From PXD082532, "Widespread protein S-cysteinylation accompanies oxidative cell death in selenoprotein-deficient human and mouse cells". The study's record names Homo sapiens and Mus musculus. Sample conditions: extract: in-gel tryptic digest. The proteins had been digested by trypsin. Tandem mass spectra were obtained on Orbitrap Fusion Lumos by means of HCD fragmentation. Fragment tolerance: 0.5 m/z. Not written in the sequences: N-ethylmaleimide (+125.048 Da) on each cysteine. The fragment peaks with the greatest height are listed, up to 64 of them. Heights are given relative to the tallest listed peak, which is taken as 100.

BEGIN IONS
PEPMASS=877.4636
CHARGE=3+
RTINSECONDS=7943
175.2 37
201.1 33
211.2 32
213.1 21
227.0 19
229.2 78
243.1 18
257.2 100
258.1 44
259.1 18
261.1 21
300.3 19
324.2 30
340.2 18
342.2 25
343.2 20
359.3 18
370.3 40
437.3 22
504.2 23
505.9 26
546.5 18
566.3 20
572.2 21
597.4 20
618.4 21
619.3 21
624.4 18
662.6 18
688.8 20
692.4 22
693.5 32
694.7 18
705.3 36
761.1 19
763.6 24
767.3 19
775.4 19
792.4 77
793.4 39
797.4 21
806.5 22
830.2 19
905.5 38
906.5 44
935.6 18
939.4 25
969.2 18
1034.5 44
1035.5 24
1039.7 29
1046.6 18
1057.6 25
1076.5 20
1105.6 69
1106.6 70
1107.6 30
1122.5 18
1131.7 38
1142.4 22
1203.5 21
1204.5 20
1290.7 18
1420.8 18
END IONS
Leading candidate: [+42.0106]-TLLPLLLESSTESVAEISSNSLER (confidence 0.60)
Precursor neutral mass: 2629.369 Da
Peak annotations: 257.2 (b2) | 229.2 (a2) | 792.4 (y7) | 1105.6 (y10) | 1034.5 (y9) | 370.3 (b3) | 793.4 (y7 M+1) | 905.5 (y8) | 175.2 (y1) | 705.3 (y6) | 693.5 (b6) | 342.2 (a3) | 1035.5 (y9 M+1) | 763.6 (b14^2) | 504.2 (y4) | 806.5 (b7) | 618.4 (y5) | 775.4 (y7-NH3) | 935.6 (b8) | 1420.8 (y13)